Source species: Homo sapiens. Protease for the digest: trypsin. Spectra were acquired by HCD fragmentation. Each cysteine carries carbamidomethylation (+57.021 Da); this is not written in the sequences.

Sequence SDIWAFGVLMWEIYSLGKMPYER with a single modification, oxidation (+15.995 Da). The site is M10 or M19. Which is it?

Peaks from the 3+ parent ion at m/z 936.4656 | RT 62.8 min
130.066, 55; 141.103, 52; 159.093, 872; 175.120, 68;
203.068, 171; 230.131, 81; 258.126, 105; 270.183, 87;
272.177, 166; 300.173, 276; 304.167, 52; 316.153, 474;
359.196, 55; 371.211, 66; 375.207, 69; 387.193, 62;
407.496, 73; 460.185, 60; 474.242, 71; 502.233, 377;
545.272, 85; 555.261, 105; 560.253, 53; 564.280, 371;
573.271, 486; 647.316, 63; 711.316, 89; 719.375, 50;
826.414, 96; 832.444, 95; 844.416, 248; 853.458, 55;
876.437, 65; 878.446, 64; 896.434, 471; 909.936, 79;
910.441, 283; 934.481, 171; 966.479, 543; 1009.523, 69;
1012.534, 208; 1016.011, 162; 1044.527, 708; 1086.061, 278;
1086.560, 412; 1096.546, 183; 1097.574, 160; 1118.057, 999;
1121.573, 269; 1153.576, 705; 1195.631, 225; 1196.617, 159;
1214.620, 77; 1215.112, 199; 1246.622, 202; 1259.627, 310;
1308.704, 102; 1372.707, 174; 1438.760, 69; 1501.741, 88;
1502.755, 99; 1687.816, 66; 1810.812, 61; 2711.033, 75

M19 fits y13++ at 844.416, y7+ at 896.434 and y10+ at 1259.627; the alternative, M10, fails to. The modified residue is M19: SDIWAFGVLMWEIYSLGKM[+15.9949]PYER.

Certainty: 0.99
Peak annotations:
m/z 175.120: y1+
m/z 304.167: y2+
m/z 564.280: y4+
m/z 711.316: y5+
m/z 896.434: y7+
m/z 1009.523: y8+
m/z 1096.546: y9+
m/z 1259.627: y10+
m/z 1372.707: y11+
m/z 1501.741: y12+
m/z 1687.816: y13+
m/z 844.416: y13++
m/z 909.936: y14++
m/z 966.479: y15++
m/z 1016.011: y16++
m/z 1044.527: y17++
m/z 1118.057: y18++
m/z 1153.576: y19++
m/z 1246.622: y20++
m/z 203.068: b2+
m/z 316.153: b3+
m/z 502.233: b4+
m/z 573.271: b5+
m/z 876.437: b8+
m/z 647.316: y5-CH4SO+
m/z 1308.704: y11-CH4SO+
m/z 934.481: y15-CH4SO++
m/z 1086.061: y18-CH4SO++
m/z 1121.573: y19-CH4SO++
m/z 1214.620: y20-CH4SO++
m/z 555.261: b5-H2O+
m/z 545.272: a5+
m/z 230.131: internal WA-CO
m/z 258.126: internal WA
m/z 270.183: internal GVL
m/z 272.177: internal IW-CO
m/z 300.173: internal IW
m/z 371.211: internal IWA
m/z 375.207: internal AFGV
m/z 560.253: internal LMWE
m/z 159.093: immonium W
m/z 1086.560: y18-CH4SO++ M+1
m/z 1215.112: y20-CH4SO++ M+1
m/z 1502.755: y12+ M+1